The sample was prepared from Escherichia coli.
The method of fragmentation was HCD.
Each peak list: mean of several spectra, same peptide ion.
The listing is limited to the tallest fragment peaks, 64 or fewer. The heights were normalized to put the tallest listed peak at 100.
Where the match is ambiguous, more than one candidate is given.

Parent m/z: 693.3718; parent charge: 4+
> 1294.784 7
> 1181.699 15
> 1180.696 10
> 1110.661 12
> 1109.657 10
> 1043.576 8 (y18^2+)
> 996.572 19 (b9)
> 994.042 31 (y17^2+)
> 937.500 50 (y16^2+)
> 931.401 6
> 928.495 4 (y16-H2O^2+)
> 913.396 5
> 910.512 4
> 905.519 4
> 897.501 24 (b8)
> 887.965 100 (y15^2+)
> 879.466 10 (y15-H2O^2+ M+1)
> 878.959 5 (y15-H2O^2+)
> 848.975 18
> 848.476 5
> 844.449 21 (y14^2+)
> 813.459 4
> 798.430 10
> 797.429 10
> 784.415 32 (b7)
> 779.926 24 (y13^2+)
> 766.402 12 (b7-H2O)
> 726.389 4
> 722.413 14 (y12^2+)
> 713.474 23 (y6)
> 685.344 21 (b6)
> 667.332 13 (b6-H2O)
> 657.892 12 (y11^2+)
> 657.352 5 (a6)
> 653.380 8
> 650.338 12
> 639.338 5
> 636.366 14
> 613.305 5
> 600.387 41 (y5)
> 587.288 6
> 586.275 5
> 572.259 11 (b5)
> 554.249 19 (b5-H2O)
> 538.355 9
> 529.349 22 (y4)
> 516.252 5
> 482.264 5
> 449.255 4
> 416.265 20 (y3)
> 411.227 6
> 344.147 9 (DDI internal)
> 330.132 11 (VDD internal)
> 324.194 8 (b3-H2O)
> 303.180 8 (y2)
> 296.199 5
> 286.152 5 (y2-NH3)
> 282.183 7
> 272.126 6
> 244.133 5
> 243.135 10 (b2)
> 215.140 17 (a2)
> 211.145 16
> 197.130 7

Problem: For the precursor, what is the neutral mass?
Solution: The m/z less the proton mass (1.00728), all multiplied by 4, is 2769.458 Da.

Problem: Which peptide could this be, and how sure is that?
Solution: ELVDDIVLVSEDEIRNSMIALIQR (almost certain)